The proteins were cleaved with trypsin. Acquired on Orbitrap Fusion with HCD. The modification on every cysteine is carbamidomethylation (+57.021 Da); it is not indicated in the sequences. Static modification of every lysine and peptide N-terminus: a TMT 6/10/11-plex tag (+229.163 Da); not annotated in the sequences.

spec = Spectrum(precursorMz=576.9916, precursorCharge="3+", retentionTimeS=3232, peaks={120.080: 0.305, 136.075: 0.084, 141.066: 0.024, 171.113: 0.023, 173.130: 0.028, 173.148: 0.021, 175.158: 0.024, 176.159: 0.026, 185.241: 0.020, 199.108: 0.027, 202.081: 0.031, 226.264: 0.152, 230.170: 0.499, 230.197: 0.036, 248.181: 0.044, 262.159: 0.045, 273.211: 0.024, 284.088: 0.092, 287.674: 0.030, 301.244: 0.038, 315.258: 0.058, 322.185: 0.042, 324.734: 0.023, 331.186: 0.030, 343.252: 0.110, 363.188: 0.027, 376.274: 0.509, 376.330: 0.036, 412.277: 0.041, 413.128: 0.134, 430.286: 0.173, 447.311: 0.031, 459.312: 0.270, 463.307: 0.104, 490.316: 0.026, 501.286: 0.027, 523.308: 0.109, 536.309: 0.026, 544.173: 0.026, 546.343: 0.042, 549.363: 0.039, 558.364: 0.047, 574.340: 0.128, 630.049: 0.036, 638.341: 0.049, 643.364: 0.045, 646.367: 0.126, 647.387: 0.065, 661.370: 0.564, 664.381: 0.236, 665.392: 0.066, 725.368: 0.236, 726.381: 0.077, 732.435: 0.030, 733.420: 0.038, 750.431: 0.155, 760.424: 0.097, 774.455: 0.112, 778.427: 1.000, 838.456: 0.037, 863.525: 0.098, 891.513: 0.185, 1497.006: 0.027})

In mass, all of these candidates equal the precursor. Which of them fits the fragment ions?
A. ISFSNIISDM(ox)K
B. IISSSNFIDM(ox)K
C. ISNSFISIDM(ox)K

Candidate A.

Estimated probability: 99%
Fragment matches:
120.080  F immonium
202.081  internal SN
230.170  intact tag
262.159  y2(2+)
315.258  a1
331.186  y4-CH4SO(2+)
343.252  b1
363.188  y4(2+)
376.274  y1
412.277  b2-H2O
430.286  b2
459.312  y2-CH4SO
523.308  y2
549.363  a3
574.340  y3-CH4SO
638.341  y3
646.367  b4-H2O
661.370  y4-CH4SO
664.381  b4
725.368  y4
750.431  a5
760.424  b5-H2O
774.455  y5-CH4SO
778.427  b5
838.456  y5
891.513  b6